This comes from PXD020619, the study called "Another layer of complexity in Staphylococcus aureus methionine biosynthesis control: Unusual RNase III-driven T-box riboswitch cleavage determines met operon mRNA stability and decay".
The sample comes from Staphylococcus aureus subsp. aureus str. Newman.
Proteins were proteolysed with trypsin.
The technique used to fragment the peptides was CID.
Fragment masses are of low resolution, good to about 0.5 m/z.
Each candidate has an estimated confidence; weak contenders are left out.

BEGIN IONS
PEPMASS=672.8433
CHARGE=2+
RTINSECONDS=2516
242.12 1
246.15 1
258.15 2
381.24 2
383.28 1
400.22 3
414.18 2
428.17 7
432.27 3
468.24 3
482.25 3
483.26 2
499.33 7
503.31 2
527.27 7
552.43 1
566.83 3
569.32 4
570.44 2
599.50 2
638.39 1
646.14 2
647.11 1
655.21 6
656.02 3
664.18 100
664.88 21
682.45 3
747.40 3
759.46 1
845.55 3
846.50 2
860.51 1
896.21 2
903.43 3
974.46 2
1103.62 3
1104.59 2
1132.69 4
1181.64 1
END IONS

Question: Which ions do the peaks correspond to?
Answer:
  381.24 y3
  468.24 y4
  569.32 y5
  682.45 y6
  845.55 y7
  1103.62 y9
  482.25 b4-H2O
  664.18 parent-H2O^2
  570.44 y5+i
  846.50 y7+i
  1104.59 y9+i

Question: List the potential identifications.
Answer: QLEEYITSPHK (0.99)

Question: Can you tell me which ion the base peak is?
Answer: m/z 664.18 is identified as parent-H2O^2, representing the whole peptide after loss of water.

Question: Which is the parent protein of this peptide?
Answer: Uncharacterized protein (NWMN_0626, A0A0H3KBD2), residues 47 to 57.

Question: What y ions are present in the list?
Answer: y3, y4, y5, y6, y7 and y9.

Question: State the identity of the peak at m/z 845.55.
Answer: The m/z 845.55 peak is y7, meaning the last 7 residues (YITSPHK), charge 1+.